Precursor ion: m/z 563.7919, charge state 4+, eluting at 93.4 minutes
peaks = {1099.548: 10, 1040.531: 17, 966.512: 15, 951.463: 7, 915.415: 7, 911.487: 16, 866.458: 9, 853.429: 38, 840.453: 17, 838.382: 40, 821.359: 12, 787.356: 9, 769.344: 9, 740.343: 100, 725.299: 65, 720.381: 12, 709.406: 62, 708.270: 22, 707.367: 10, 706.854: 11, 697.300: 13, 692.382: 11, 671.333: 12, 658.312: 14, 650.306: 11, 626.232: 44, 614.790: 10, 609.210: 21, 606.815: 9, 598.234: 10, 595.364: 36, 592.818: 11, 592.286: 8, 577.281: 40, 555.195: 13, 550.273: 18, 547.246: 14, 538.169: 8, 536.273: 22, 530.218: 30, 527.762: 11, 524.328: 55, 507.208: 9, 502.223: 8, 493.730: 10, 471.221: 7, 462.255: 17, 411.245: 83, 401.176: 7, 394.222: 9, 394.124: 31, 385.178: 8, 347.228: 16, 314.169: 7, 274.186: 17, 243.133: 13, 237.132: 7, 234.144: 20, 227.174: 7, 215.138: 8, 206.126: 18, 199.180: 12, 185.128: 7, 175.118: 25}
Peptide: DREEKEQALIEAMNAIHVR
Estimated confidence: 0.99
Other candidates: nothing close
Chemical formula: C94H158N30O32S
Precursor error: +0.3 ppm
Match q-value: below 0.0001
Protein's organism: Mytilus edulis
Precursor neutral mass: 2251.138 Da
Order not fixed by the main ion series: D1-E3
Ions assigned: 175.118 (y1), 185.128 (int AL), 199.180 (int LI-CO), 206.126 (y3++), 215.138 (int IE-CO), 227.174 (int LI), 237.132 (int HV), 243.133 (int IE), 274.186 (y2), 314.169 (int IEA), 385.178 (b6-H2O++), 394.222 (y3-NH3), 401.176 (b3), 411.245 (y3), 493.730 (b8++), 502.223 (a4), 524.328 (y4), 530.218 (b4), 550.273 (b9++), 595.364 (y5), 606.815 (b10++), 658.312 (b5), 671.333 (b11++), 692.382 (y6-NH3), 706.854 (b12++), 709.406 (y6), 769.344 (b6-H2O), 787.356 (b6), 840.453 (y7), 911.487 (y8), 915.415 (b7), 1040.531 (y9), 1099.548 (b9)
Further peaks fit a co-eluting peptide: DNGMHAVIIYDDLSK, charge 3, m/z 564.27; its peaks: 234.144 (y2), 347.228 (y3), 462.255 (y4), 555.195 (b5), 577.281 (y5), 626.232 (b6), 725.299 (b7), 740.343 (y6), 838.382 (b8), 853.429 (y7), 951.463 (b9), 966.512 (y8)

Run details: Organism(s): Mytilus edulis. Experimental condition: material: digestive gland mitochondria; extract: phosphoprotein enrichment; treatment: normoxic control. Digestion: trypsin. Which instrument? Q Exactive.